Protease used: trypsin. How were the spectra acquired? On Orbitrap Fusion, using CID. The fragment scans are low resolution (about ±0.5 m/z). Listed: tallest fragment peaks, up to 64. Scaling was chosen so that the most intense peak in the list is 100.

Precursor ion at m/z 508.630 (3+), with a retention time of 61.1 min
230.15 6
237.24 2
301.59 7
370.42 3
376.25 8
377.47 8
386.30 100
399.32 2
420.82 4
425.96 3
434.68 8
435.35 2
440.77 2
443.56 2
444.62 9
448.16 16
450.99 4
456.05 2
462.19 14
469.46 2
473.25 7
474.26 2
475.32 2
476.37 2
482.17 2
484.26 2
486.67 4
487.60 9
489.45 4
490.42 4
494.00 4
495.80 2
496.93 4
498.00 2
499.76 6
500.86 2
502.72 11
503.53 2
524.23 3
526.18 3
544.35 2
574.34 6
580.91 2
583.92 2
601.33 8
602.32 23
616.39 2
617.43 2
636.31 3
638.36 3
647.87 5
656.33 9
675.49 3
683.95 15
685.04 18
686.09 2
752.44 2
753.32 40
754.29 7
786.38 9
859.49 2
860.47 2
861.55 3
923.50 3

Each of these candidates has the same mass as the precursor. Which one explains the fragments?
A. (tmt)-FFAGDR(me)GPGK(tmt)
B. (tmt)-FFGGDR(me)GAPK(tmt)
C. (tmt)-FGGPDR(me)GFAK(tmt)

Option B.

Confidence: good
Assigned peaks:
- 376.25: y1
- 386.30: y5^2
- 462.19: b6^2
- 473.25: y2
- 474.26: y2 isotope
- 502.72: precursor-H2O^3
- 524.23: b2
- 544.35: y3
- 574.34: y9^2
- 601.33: y4
- 638.36: b4
- 753.32: b5
- 754.29: b5 isotope
- 923.50: b6